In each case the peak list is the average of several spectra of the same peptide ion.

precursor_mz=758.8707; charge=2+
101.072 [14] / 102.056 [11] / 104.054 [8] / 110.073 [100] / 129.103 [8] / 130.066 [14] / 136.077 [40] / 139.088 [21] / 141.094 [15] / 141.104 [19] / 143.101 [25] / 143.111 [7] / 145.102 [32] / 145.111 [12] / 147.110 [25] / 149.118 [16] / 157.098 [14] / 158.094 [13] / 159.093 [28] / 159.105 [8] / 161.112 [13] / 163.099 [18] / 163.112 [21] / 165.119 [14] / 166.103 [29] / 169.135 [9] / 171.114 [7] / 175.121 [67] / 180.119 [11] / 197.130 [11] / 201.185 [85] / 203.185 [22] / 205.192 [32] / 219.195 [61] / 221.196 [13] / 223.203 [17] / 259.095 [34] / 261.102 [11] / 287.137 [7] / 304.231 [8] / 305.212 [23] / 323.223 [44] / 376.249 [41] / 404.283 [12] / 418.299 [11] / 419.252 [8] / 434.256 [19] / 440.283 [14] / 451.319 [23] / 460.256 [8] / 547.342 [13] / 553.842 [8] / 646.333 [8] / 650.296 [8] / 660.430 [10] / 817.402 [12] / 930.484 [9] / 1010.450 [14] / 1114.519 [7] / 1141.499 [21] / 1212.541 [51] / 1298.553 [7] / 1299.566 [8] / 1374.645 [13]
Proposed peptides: {"[iTRAQ8plex]-AMGC[Carbamidomethyl]FWGVER": "99%"}
Chemical formula: C60[13C]7H101N18[15N]O17S2
Intensity explained: 20%
Backbone bonds with an ion: 6 of 9
Protein: Peptide methionine sulfoxide reductase MsrA (msrA, P0A744)
Peak labels: {"102.06": "imm(E)", "104.05": "imm(M)", "158.09": "y1-NH3", "159.09": "imm(W)", "175.12": "y1", "287.14": "y2-NH3", "305.21": "whole tag", "376.25": "b1", "460.26": "y4", "646.33": "y5", "1010.45": "y8", "1114.52": "b7", "1141.50": "y9"}

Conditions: Sample species: Escherichia coli. How were the ions fragmented? By HCD.